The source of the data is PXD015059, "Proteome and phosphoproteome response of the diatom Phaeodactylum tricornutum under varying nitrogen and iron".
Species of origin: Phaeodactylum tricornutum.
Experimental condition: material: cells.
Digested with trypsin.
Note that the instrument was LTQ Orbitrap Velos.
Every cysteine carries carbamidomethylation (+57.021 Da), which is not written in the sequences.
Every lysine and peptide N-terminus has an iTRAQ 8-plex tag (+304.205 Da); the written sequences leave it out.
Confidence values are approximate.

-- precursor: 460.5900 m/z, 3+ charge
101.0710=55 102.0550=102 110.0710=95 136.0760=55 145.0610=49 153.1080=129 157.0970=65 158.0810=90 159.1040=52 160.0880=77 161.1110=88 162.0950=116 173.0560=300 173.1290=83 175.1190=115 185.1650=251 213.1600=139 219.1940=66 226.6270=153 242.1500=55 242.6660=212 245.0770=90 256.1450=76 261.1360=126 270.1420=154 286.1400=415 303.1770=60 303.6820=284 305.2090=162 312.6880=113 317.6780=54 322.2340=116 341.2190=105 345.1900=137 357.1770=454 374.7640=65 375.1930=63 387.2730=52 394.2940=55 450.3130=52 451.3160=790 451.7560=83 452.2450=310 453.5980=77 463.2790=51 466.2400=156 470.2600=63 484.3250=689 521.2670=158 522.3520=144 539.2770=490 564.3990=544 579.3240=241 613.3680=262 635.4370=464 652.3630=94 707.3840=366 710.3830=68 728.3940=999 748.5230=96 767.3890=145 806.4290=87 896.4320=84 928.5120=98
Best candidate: M[Oxidation]SLDEPVLR
Assignment confidence: 0.99
Competing matches: none
Molecular formula: C52[13C]7H102N15[15N]O19S
Backbone bonds with an ion: 7 of 8
Source protein: Enhancer of mRNA-decapping protein 4 C-terminal domain-containing protein (PTTT1_LOCUS45005, A0A8J9SUW7)
Position in protein: 949-957
Observed mass: 1378.748 Da
Order taken from the database: V7-L8
Marked peaks: 175.1190 [y1 +R] | 387.2730 [y3 +VL] | 484.3250 [y4 +P] | 242.6660 [y4^2] | 613.3680 [y5 +E] | 728.3940 [y6 +D] | 928.5120 [y8 +SL] | 452.2450 [b1 +M[Oxidation]] | 539.2770 [b2 +S] | 652.3630 [b3 +L] | 767.3890 [b4 +D] | 896.4320 [b5 +E] | 710.3830 [y6-18] | 521.2670 [b2-18] | 102.0550 [imm E]